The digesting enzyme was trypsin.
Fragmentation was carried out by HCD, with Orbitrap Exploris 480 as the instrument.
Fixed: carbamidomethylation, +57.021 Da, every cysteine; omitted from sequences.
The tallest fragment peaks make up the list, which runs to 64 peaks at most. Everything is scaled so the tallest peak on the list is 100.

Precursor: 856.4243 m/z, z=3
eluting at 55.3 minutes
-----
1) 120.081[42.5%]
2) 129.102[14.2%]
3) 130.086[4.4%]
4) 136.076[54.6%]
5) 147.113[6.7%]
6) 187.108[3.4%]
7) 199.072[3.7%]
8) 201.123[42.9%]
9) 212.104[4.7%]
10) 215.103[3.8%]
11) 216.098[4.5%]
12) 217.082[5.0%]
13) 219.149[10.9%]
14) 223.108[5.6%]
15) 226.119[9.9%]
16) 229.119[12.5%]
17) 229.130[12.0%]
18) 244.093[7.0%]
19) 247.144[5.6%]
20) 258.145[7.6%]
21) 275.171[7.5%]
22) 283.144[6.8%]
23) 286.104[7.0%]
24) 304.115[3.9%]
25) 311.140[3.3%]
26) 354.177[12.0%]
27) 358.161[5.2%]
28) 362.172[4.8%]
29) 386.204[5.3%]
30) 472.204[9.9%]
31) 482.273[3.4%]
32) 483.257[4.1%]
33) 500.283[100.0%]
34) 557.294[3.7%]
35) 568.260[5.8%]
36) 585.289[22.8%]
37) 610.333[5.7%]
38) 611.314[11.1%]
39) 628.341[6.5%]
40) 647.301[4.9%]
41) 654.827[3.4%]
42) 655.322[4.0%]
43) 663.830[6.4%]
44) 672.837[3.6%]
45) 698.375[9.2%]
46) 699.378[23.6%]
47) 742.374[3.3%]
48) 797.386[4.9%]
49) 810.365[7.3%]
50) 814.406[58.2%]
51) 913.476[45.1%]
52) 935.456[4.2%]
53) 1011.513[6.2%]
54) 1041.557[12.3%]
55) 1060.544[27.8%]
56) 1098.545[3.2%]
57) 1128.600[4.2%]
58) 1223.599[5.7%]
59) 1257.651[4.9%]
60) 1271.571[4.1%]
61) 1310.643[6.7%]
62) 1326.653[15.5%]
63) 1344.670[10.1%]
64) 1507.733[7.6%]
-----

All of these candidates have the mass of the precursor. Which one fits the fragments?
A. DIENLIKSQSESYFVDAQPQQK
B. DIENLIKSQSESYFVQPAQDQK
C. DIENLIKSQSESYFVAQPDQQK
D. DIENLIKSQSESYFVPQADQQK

Choice A, DIENLIKSQSESYFVDAQPQQK.

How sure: 99%
Peak identities:
* 120.08 = immonium F
* 129.10 = y1-H2O
* 130.09 = y1-NH3
* 136.08 = immonium Y
* 147.11 = y1
* 187.11 = int. VD-CO
* 199.07 = int. SE-H2O
* 201.12 = a2
* 215.10 = int. VD
* 216.10 = int. SQ
* 217.08 = int. SE
* 219.15 = int. FV-CO
* 226.12 = int. QP
* 229.12 = b2
* 244.09 = int. EN
* 247.14 = int. FV
* 258.15 = y2-NH3
* 275.17 = y2
* 283.14 = int. YF-CO
* 286.10 = int. SES-H2O
* 304.12 = int. SES
* 311.14 = int. YF
* 354.18 = int. QPQ
* 358.16 = b3
* 362.17 = int. FVD
* 386.20 = y3-NH3
* 472.20 = b4
* 482.27 = y4-H2O
* 483.26 = y4-NH3
* 500.28 = y4
* 557.29 = a5
* 568.26 = b5-NH3
* 585.29 = b5
* 611.31 = y5-NH3
* 628.34 = y5
* 663.83 = b12-H2O 2+
* 672.84 = b12 2+
* 698.38 = b6
* 699.38 = y6
* 797.39 = y7-NH3
* 814.41 = y7
* 913.48 = y8
* 935.46 = y16 2+
* 1041.56 = b9
* 1060.54 = y9
* 1128.60 = b10
* 1223.60 = y10
* 1310.64 = y11
* 1326.65 = b12-H2O
* 1344.67 = b12
* 1507.73 = b13